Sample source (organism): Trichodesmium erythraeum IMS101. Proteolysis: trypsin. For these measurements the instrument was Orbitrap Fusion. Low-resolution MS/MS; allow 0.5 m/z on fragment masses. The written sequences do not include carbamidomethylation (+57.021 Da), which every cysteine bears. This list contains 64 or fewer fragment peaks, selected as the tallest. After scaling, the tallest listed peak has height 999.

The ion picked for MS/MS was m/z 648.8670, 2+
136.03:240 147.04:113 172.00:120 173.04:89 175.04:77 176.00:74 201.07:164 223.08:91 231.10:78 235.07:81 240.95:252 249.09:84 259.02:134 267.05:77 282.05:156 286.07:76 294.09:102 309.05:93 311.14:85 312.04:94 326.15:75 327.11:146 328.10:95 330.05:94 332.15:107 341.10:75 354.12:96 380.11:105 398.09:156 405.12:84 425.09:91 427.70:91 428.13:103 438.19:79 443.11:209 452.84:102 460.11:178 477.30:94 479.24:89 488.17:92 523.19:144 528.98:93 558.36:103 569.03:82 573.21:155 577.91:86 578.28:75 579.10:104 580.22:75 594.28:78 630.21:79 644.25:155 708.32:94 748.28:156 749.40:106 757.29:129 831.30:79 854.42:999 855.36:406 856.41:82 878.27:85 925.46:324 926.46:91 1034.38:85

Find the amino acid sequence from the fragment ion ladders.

Charge 2+ and m/z 648.8670 put the neutral mass of the precursor at 1295.719 Da.

Here is the y series, read from the C-terminus and starting from water plus a proton (19.018):
y1 147.04: +128.02 = K/Q
y3 332.15: +185.11 = perhaps A + N, or G + K/Q (order unknown)
y4 460.11: +127.96 = K/Q
y5 573.21: +113.10 = L/I
y6 644.25: +71.04 = A
y7 757.29: +113.04 = L/I
y8 854.42: +97.13 = P
y9 925.46: +71.04 = A
From the end of the y ladder to the whole peptide (MH+): 371.27 = a gap that this step does not resolve

Start at 1.007 (a proton) and follow the b series from the N-terminus:
b2 172.00: +170.99 = perhaps G + N (order unknown)
b3 259.02: +87.02 = S
b5 443.11: +184.09 = perhaps A + L/I, or P + S (order unknown)

Between the cleavages of b 259.02 and y 925.46, by the precursor mass: 113.25 = L/I

These steps get as far as [gap 170.99]SLAPLAL(K/Q)[gap 185.11](K/Q), leaving the gaps open. I and L are not distinguished.

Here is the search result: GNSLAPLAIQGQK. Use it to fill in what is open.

170.99 = GN (calculated 171.064)
185.11 = GQ (calculated 185.080)
The peptide's calculated mass is 1295.720 Da.

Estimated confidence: very strong, 99%
Matched peaks:
854.42 → y8
855.36 → y8 M+1
925.46 → y9
240.95 → b3-H2O
443.11 → b5
460.11 → y4
644.25 → y6
573.21 → y5
523.19 → b6-NH3
259.02 → b3
757.29 → y7
172.00 → b2
147.04 → y1
332.15 → y3
354.12 → b4-H2O
427.70 → y8²⁺
425.09 → b5-H2O
926.46 → y9 M+1
231.10 → a3